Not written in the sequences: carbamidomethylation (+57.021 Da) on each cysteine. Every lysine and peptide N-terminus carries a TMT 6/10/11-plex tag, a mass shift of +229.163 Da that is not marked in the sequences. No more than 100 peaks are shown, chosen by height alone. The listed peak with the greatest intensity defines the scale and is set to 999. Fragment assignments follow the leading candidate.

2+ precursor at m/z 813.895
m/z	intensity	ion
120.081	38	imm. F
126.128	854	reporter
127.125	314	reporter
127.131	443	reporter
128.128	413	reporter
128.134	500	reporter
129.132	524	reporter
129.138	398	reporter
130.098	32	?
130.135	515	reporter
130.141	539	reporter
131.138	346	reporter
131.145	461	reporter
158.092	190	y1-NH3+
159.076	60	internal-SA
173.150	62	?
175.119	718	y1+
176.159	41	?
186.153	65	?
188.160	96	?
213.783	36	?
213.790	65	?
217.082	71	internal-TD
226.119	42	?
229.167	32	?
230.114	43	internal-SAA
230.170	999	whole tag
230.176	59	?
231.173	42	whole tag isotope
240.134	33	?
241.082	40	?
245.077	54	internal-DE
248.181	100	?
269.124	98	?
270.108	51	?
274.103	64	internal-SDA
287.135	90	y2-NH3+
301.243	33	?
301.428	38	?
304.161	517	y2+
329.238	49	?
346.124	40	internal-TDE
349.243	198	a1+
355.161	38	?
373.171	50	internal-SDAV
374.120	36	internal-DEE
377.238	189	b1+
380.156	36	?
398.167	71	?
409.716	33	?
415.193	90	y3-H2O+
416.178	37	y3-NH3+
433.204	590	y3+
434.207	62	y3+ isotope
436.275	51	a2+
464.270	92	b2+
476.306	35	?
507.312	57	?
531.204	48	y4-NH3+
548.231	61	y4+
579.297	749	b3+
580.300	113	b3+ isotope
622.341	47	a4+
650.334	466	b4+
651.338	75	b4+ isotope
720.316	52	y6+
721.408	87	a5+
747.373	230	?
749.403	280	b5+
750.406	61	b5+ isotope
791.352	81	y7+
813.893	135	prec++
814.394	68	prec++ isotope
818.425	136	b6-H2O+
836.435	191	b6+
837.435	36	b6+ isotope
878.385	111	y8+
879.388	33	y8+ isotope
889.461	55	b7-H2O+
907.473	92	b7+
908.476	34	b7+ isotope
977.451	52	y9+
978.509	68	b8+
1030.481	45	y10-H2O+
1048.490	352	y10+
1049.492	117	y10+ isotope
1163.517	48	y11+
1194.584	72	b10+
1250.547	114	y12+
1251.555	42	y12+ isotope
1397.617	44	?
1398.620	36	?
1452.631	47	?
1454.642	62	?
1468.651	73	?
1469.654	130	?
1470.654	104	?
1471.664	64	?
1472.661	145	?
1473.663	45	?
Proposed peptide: FSDAVSAATDEER
Confidence: 0.99
Next best: n/a
Modified residues: only the fixed ones | Monoisotopic mass: 1625.7736 Da | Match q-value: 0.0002 | Protein's organism: Mus musculus | Observed mass: 1625.775 Da | Order not shown by the fragments: none

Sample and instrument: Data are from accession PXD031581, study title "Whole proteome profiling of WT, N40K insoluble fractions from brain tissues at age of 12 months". Sample source (organism): Mus musculus. The sample: run type: fraction series; material: hippocampus; time: 12 months of age; extract: RIPA-insoluble fraction (8 M urea, 2% SDS); tmt mix: wild type and N40K transgenic; fraction: 30. The proteins underwent trypsin digestion. Fragmentation was carried out by HCD, with Q Exactive HF as the instrument.